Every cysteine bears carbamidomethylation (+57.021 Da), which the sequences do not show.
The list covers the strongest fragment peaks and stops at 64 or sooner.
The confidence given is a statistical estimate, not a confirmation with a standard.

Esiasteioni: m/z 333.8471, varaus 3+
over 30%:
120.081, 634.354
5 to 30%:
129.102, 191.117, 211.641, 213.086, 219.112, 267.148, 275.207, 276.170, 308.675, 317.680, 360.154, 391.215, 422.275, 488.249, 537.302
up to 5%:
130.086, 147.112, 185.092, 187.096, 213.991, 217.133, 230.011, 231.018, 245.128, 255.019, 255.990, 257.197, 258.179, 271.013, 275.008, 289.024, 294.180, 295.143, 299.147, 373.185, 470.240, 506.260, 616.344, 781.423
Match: AFFPDFKK
Match confidence: 0.99
Chemical formula: C51H70N10O11
Calculated monoisotopic mass: 998.5226 Da
Matched intensity: 91%
Backbone bonds with an ion: 6 of 7
Source protein: Thioredoxin domain-containing protein 3 (NME8, Q8N427)
Species: Homo sapiens
Measured neutral mass: 998.519 Da
Order not shown by the fragments: A1-F2
Peak identities:
- 120.081: immonium F
- 129.102: y1-H2O
- 130.086: y1-NH3
- 147.112: y1
- 185.092: int PD-CO
- 191.117: a2
- 211.641: y3^2
- 213.086: int PD
- 217.133: int FP-CO
- 219.112: b2
- 245.128: int FP
- 257.197: y2-H2O
- 258.179: y2-NH3
- 267.148: int FF-CO
- 275.207: y2
- 276.170: int FK
- 295.143: int FF
- 308.675: y5-H2O^2
- 317.680: y5^2
- 360.154: int FPD
- 391.215: y6^2
- 422.275: y3
- 488.249: int PDFK
- 537.302: y4
- 616.344: y5-H2O
- 634.354: y5
- 781.423: y6

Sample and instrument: Species sampled: Homo sapiens. The technique used to fragment the peptides was HCD.